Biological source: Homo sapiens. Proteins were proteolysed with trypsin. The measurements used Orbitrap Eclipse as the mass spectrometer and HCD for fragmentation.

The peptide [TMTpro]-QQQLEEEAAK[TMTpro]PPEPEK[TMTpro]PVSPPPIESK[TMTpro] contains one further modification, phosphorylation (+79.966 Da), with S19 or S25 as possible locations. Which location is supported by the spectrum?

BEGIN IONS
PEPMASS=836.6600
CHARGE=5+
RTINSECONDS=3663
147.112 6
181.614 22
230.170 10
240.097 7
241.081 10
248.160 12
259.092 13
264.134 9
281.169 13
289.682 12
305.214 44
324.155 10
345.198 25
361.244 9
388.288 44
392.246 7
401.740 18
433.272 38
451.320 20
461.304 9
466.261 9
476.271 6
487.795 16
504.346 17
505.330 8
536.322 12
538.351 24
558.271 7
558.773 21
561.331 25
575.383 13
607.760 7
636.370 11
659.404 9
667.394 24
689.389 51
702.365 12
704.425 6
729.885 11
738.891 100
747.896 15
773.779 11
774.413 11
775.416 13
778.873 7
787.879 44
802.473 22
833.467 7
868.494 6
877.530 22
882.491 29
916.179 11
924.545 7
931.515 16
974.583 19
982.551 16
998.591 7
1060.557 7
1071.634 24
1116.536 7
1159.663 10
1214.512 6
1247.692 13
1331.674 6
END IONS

Fits S19, not S25: y2 at 538.351, y3 at 667.394 and y7 at 1071.634. The modification sits at S19, so the peptide is [TMTpro]-QQQLEEEAAK[TMTpro]PPEPEK[TMTpro]PVS[Phospho]PPPIESK[TMTpro].

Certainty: near certain
Annotation: cleaved tag (305.214); internal-PPE (324.155); b1 (433.272); y1 (451.320); y6(2+) (487.795); y7(2+) (536.322); y2 (538.351); b2 (561.331); internal-AAK[TMTpro] (575.383); internal-PEK[TMTpro] (659.404); y3 (667.394); b3 (689.389); internal-EAAK[TMTpro] (704.425); b4 (802.473); y5 (877.530); b10(2+) (882.491); b5 (931.515); y6 (974.583); internal-PPEPEK[TMTpro] (982.551); b6 (1060.557); y7 (1071.634); y16-98(2+) (1159.663); b9 (1331.674)